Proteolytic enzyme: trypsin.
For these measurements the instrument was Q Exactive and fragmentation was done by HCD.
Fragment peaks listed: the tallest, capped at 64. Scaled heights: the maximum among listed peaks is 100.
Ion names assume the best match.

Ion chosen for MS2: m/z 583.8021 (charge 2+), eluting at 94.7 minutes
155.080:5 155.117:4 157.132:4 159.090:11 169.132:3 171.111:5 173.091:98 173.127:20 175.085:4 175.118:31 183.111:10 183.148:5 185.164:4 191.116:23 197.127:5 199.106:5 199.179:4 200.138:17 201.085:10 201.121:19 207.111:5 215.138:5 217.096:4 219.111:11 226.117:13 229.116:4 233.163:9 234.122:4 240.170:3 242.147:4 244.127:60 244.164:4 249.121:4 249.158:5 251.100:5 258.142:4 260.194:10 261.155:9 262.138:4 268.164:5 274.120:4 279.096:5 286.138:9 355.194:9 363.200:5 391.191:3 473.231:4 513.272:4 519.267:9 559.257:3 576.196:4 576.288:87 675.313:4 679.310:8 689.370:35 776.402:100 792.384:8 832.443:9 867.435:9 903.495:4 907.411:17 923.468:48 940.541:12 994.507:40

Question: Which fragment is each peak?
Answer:
175.118  y1
519.267  y4
576.288  y5
689.370  y6
776.402  y7
923.468  y8
994.507  y9
173.091  b2
244.127  b3
391.191  b4
559.257  y5-NH3
155.080  b2-H2O
226.117  b3-H2O
363.200  a4
171.111  int IG
173.127  int SI-CO
183.111  int SI-H2O
191.116  int AF-CO
201.121  int SI
219.111  int AF
242.147  int LQ
258.142  int SIG
274.120  int IGC

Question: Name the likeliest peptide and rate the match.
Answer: TAAFSIGCLQR, 0.99

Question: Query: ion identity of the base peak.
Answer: The ion y7 accounts for m/z 776.402: the last 7 residues (SIGCLQR), charge 1+.